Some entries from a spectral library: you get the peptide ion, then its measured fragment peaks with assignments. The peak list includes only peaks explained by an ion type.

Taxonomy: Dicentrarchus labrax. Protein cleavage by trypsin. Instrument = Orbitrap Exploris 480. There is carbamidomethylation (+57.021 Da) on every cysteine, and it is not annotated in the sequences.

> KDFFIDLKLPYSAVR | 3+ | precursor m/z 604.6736
[120.0807, 199] <imm. F>
[136.0755, 365] <imm. Y>
[175.1187, 185] <y1>
[226.1183, 72] <b2-H2O>
[227.1020, 135] <b2-NH3>
[346.6899, 211] <y6++>
[391.2032, 69] <b3>
[432.2555, 101] <y4>
[595.3193, 135] <y5>
[692.3723, 1000] <y6>
[766.3735, 146] <b6>
[805.4581, 248] <y7>
[879.4627, 113] <b7>
How sure: 0.99

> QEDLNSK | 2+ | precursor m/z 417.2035
[129.1026, 759] <y1-H2O>
[130.0865, 258] <y1-NH3>
[147.1134, 475] <y1>
[234.1458, 625] <y2>
[241.0820, 508] <b2-NH3>
[331.1609, 355] <y3-NH3>
[348.1886, 580] <y3>
[355.1263, 222] <b3-H2O>
[356.1093, 196] <b3-NH3>
[408.1987, 1000] <precursor-H2O++>
[461.2715, 321] <y4>
[559.2743, 176] <y5-NH3>
[576.3011, 873] <y5>
[582.2521, 212] <b5-H2O>
How sure: 0.99

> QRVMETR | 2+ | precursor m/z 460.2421
[158.0927, 174] <y1-NH3>
[175.1192, 664] <y1>
[268.1410, 148] <b2-NH3>
[276.1669, 1000] <y2>
[451.2385, 486] <precursor-H2O++>
[536.2522, 168] <y4>
[616.3275, 174] <a5>
[635.3278, 259] <y5>
[644.3201, 535] <b5>
How sure: 0.99